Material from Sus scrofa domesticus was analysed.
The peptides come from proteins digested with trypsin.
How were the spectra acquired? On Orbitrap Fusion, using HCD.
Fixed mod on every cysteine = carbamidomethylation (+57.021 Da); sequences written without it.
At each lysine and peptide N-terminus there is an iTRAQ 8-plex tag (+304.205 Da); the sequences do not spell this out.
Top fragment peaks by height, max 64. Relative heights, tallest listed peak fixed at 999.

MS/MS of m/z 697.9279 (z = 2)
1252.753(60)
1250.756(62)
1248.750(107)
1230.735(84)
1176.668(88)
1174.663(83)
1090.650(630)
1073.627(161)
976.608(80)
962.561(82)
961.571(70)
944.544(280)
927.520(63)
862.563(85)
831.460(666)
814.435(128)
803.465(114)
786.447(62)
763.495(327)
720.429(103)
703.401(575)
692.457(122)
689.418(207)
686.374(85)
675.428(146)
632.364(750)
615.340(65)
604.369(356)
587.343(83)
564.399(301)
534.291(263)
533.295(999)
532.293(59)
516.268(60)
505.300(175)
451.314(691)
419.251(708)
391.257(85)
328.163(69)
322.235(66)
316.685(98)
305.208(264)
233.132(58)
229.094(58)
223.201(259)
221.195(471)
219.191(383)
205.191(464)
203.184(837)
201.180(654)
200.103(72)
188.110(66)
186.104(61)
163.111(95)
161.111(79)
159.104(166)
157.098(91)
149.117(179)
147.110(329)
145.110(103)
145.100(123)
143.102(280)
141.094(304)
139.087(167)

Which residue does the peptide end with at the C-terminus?
Lysine (K).

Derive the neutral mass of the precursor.
1393.841 Da, obtained as 2 × (m/z − 1.00728).

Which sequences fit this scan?
NNVAQLK (confident)

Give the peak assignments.
200.103 is internal AQ | 391.257 is a1+ | 419.251 is b1+ | 451.314 is y1+ | 505.300 is a2+ | 516.268 is b2-NH3+ | 533.295 is b2+ | 564.399 is y2+ | 604.369 is a3+ | 615.340 is b3-NH3+ | 632.364 is b3+ | 675.428 is y3-NH3+ | 686.374 is b4-NH3+ | 689.418 is parent-NH3++ | 692.457 is y3+ | 703.401 is b4+ | 763.495 is y4+ | 803.465 is a5+ | 814.435 is b5-NH3+ | 831.460 is b5+ | 862.563 is y5+ | 927.520 is b6-NH3+ | 944.544 is b6+ | 976.608 is y6+

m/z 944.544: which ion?
At m/z 944.544 the ion is b6+, which denotes the first 6 residues (NNVAQL), charge 1+.

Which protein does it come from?
Ig-like domain-containing protein (A0A5G2QM05), residues 40 to 46; number of other genes with the same peptide: 3.